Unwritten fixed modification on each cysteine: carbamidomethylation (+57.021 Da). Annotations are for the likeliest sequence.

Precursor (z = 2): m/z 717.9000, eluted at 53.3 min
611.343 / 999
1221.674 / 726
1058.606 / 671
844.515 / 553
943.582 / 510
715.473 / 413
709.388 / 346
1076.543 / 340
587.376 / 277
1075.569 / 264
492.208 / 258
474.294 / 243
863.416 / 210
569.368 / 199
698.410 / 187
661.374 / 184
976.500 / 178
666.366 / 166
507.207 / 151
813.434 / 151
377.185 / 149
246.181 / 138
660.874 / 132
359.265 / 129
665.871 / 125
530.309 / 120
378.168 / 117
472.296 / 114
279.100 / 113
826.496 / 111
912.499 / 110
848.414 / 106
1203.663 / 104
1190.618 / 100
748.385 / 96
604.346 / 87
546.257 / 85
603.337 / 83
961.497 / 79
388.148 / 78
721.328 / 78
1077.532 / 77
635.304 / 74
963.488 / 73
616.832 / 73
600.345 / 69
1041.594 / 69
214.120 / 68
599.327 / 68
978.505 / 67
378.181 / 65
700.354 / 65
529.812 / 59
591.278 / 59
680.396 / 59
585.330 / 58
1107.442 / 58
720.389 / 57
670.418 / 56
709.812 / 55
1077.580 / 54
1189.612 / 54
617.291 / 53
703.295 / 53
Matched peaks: y2 at 246.181; y3 at 359.265; y4 at 474.294; y5 at 587.376; y6 at 715.473; y7 at 844.515; y8 at 943.582; y8++ at 472.296; y9 at 1058.606; y9++ at 529.812; y10 at 1221.674; y10++ at 611.343; y11++ at 660.874; b2 at 214.120; b3 at 377.185; b4 at 492.208; b5 at 591.278; b7 at 848.414; b8 at 961.497; b10 at 1189.612; y5-H2O at 569.368; y7-H2O at 826.496; y9-NH3 at 1041.594; y10-H2O at 1203.663; b6-NH3 at 703.295; precursor-NH3++ at 709.388; int YD at 279.100; int VYD at 378.168; int YDVE at 507.207; y11++ M+1 at 661.374
Likeliest peptide: NVYDVEKLDLVK (confidence 0.99)
Chemical formula: C65H107N15O21
Error: +6.2 ppm
Observed mass: 1433.785 Da

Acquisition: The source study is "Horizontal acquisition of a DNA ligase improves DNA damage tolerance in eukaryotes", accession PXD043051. The biological source of the sample is Adineta vaga. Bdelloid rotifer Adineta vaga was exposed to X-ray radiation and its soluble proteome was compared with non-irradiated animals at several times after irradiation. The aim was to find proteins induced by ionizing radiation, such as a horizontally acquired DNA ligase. Soluble protein extraction by Dounce lysis, dialysis, FASP tryptic digestion, nanoUHPLC (C18 25 cm) on timsTOF Pro (Bruker) nanoLC-MS/MS. Experimental condition: material: whole animal soluble protein extract. For digestion, trypsin was used. Recorded on timsTOF Pro.